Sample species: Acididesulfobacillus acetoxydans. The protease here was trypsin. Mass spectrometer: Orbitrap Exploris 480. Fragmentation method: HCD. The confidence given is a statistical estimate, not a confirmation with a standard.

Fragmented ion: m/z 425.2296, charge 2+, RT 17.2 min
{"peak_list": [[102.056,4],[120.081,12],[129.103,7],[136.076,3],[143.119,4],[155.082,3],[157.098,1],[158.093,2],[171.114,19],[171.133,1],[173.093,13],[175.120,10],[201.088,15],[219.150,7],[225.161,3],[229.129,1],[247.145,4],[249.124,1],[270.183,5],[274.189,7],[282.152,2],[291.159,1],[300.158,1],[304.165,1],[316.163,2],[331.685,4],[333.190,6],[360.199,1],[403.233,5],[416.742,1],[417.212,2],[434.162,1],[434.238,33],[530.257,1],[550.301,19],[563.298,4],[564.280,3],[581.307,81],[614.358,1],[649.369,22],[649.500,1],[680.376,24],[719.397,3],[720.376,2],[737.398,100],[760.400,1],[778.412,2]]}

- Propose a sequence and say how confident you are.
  {"AEVFEVR": "almost certain, 99%"}

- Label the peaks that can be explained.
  {"102.056": "imm E", "120.081": "imm F", "158.093": "y1-NH3", "173.093": "a2", "175.120": "y1", "201.088": "b2", "274.189": "y2", "300.158": "b3", "403.233": "y3", "550.301": "y4", "649.369": "y5", "760.400": "y6-H2O", "778.412": "y6"}
Further peaks fit a co-eluting peptide: IGVFTSAR (2+), giving b2 171.114, b3 270.183, y3 333.190, y4 434.238, y5 581.307, y6 680.376, y7 737.398